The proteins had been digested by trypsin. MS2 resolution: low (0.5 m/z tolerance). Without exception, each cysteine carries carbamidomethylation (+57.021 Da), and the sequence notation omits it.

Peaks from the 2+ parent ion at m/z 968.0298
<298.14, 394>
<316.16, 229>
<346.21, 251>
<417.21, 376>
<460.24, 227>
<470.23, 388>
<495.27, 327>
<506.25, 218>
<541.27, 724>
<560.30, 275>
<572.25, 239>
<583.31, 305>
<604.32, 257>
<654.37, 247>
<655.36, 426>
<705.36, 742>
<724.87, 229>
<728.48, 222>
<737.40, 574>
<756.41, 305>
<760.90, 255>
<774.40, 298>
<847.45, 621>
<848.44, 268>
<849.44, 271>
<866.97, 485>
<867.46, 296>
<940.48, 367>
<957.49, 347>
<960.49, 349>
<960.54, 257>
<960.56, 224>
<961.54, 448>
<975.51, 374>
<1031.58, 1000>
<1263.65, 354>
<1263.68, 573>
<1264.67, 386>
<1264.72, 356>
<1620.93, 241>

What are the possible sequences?
1. TTLTAAITMALAATGNSKAK | almost certain, 99%

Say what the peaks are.
346.21 = y3 | 604.32 = y6 | 705.36 = y7 | 847.45 = y9 | 960.49 = y10 | 1031.58 = y11 | 1263.68 = y13 | 724.87 = y15^2 | 866.97 = y18^2 | 316.16 = b3 | 417.21 = b4 | 975.51 = b10 | 298.14 = b3-18 | 470.23 = b5-18 | 541.27 = b6-18 | 654.37 = b7-18 | 957.49 = b10-18 | 460.24 = a5 | 848.44 = y9 13C | 1264.67 = y13 13C

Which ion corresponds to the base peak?
m/z 1031.58 = y11; the last 11 residues (ALAATGNSKAK), charge 1+.